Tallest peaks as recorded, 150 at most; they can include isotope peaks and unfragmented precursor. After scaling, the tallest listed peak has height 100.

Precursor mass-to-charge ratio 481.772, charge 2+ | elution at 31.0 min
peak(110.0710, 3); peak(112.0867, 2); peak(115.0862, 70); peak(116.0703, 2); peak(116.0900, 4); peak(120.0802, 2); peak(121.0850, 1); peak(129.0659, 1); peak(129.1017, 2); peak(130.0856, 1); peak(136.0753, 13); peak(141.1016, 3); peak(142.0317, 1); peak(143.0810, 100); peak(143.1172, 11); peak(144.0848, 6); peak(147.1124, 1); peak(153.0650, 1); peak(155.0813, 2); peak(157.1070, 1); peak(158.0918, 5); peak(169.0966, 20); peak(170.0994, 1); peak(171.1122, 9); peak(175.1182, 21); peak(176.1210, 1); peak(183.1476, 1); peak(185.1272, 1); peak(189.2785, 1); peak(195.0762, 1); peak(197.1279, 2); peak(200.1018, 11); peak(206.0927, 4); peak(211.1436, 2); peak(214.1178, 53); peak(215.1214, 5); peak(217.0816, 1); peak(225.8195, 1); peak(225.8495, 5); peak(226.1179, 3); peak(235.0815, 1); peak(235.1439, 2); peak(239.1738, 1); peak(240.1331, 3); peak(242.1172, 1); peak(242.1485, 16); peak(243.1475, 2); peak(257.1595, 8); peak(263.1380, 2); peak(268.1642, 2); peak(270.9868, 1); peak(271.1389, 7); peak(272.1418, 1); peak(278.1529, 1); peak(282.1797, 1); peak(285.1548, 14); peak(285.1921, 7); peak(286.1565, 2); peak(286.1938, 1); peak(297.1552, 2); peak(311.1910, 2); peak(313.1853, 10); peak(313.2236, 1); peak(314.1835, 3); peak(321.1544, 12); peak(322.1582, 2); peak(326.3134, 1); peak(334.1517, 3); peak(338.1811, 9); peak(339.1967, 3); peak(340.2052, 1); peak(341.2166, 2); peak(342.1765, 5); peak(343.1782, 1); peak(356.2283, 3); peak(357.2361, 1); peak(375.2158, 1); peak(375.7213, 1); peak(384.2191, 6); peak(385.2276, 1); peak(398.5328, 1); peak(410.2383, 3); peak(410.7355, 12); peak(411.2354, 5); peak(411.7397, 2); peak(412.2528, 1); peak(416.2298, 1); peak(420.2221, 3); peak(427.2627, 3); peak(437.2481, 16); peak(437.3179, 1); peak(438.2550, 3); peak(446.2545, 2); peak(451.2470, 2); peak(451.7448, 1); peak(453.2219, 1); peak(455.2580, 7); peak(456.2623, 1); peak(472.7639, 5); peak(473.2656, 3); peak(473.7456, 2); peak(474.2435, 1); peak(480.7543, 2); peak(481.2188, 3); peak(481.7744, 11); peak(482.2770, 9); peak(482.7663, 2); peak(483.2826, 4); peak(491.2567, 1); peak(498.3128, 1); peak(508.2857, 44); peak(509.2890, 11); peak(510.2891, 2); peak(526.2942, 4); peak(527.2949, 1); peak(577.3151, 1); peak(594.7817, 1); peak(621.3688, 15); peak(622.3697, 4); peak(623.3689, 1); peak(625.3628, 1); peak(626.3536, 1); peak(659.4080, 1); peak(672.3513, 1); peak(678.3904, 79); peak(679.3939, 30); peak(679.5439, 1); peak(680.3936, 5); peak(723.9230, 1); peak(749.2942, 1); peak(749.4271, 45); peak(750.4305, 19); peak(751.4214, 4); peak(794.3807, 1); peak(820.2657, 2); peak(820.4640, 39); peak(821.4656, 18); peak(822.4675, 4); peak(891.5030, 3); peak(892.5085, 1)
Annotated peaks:
- 112.09: immonium R-NH3
- 115.09: a(2)
- 116.09: a(2) iso1
- 129.07: AG internal
- 136.08: immonium Y
- 143.08: b(2)
- 143.12: GL-CO internal
- 144.08: b(2) iso1
- 157.11: y(1)-H2O
- 158.09: y(1)-NH3
- 171.11: GL internal
- 175.12: y(1)
- 176.12: y(1) iso1
- 185.13: LA internal
- 200.10: AAG internal
- 214.12: b(3)
- 215.12: b(3) iso1
- 235.14: VY-CO internal
- 242.15: AGL internal
- 257.16: a(4)
- 263.14: VY internal
- 271.14: AAAG internal
- 272.14: AAAG internal iso1
- 285.15: b(4)
- 286.16: b(4) iso1
- 311.19: y(5)++
- 313.19: AAGL internal
- 314.18: a(5)
- 321.15: y(2)-NH3
- 322.16: y(2)-NH3 iso1
- 338.18: y(2)
- 341.22: GLAV internal
- 342.18: b(5)
- 343.18: b(5) iso1
- 375.22: y(7)++
- 410.74: y(8)++
- 411.24: y(8)++ iso1
- 411.74: y(8)++ iso2
- 420.22: y(3)-NH3
- 427.26: a(6)
- 437.25: y(3)
- 438.26: y(3) iso1
- 446.25: y(9)++
- 455.26: b(6)
- 456.26: b(6) iso1
- 472.76: parent-H2O++
- 473.27: parent-H2O++ iso1
- 481.77: parent++
- 482.28: parent++ iso1
- 491.26: y(4)-NH3
- 508.29: y(4)
- 509.29: y(4) iso1
- 510.29: y(4) iso2
- 526.29: b(7)
- 527.29: b(7) iso1
- 621.37: y(5)
- 622.37: y(5) iso1
- 623.37: y(5) iso2
- 625.36: b(8)
- 678.39: y(6)
- 679.39: y(6) iso1
- 680.39: y(6) iso2
- 749.43: y(7)
- 750.43: y(7) iso1
- 820.46: y(8)
- 821.47: y(8) iso1
- 822.47: y(8) iso2
- 891.50: y(9)
- 892.51: y(9) iso1
What it could be: {"AAAAGLAVYR": "secure"}
Theoretical neutral mass: 961.5345 Da
Explained intensity: 85%
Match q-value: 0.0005
Protein's organism: Homo sapiens
Measured neutral mass: 961.529 Da
Peptide ends: one end was not made by the enzyme
Order not shown by the fragments: none

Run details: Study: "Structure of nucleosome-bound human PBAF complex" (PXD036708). The sample comes from Homo sapiens. The sample: strain: Expi293F; material: purified recombinant PBAF complex bound to acetylated nucleosome; treatment: DSS cross-linking with ADP-BeF3. Digestion enzyme: trypsin. MS instrument: Q Exactive | fragmentation: HCD.